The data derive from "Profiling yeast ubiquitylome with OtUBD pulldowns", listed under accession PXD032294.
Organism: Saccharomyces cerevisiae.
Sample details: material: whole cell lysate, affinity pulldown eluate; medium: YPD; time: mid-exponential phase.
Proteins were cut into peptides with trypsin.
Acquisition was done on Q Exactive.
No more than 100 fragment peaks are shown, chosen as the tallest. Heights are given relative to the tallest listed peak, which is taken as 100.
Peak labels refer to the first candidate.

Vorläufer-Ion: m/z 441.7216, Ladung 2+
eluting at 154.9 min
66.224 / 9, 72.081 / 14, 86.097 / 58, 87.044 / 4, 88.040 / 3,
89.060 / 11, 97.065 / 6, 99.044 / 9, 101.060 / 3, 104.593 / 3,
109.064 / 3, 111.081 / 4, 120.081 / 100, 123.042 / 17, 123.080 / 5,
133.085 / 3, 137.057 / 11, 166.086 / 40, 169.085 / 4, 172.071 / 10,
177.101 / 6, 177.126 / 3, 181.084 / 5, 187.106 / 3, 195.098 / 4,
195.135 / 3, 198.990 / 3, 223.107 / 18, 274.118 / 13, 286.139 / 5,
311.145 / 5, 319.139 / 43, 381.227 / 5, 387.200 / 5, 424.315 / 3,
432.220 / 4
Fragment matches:
166.086: y1 +F
223.107: y2 +G
172.071: b2 +NG
319.139: b3 +F
432.220: b4 +I
286.139: int. LDG
86.097: L/I immonium
88.040: D immonium
120.081: F immonium
Ranked matches:
* NGFILDGF: 95%
PTMs: none
Formula: C42H59N9O12
Precursor error: +0.4 ppm
Bonds covered: 5 of 7
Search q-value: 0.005
Peptide ends: one end was not made by the enzyme
Order not fixed by the main ion series: N1-G2, L5-D6